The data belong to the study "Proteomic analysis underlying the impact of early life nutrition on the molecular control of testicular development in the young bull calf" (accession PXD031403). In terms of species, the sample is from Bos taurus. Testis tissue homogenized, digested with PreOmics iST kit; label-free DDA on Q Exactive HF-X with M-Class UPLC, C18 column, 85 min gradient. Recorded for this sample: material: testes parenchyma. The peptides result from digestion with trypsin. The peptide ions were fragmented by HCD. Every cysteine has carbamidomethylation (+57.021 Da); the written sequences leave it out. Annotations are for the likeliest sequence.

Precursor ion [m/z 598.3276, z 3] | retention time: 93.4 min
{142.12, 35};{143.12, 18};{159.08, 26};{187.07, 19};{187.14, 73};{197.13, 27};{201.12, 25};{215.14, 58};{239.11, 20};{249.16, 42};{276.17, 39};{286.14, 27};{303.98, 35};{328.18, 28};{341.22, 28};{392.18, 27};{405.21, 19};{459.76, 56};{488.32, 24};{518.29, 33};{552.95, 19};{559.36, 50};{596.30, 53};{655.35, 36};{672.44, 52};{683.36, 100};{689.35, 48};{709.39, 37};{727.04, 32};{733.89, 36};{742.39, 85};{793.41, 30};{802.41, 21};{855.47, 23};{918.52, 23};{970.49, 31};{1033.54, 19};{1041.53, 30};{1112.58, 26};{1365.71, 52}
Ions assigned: 341.22 (y3), 286.14 (b3), 1365.71 (b13), 143.12 (a2)
Leading candidate: GLDIPEVDLVVQSSPPK
P(correct): 50%
Apparently also in the isolation window: LTLYDIAHTPGVAADLSHIETR (4+), giving 215.14 (b2), 276.17 (y2), 405.21 (y3), 518.29 (y4), 655.35 (y5), 742.39 (y6), 855.47 (y7), 970.49 (y8), 1041.53 (y9), 1112.58 (y10)